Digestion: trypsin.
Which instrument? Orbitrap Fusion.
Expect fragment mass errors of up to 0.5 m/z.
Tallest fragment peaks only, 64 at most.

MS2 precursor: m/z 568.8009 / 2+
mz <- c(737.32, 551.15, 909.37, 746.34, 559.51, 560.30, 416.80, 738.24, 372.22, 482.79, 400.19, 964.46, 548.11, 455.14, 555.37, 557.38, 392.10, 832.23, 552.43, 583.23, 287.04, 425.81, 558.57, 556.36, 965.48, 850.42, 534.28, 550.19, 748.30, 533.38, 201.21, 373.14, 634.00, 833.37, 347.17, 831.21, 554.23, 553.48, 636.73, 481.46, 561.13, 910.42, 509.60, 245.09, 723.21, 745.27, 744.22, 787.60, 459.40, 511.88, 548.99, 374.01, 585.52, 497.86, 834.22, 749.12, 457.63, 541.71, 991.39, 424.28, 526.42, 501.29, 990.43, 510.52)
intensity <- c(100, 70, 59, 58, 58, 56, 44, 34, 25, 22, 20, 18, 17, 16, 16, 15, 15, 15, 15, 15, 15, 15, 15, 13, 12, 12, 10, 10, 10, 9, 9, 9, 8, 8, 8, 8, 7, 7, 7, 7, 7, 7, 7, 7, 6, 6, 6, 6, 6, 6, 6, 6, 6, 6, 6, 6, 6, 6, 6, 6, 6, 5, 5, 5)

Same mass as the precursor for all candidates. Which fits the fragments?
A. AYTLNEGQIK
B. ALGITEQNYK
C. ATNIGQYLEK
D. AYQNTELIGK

C, namely ATNIGQYLEK. b and y ions matched: 3 for A, 6 for B, 13 for C and 3 for D.

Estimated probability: 0.99
Fragment annotation:
287.04  b3
372.22  a4 or y3-NH3
400.19  b4
416.80  y7-H2O++
425.81  y7++
482.79  y8++
533.38  y9++
534.28  y4-H2O
552.43  y4
553.48  y4 isotope
559.51  parent-H2O++
737.32  y6
738.24  y6 isotope
748.30  b7
749.12  b7 isotope
850.42  y7
964.46  y8
965.48  y8 isotope
990.43  b9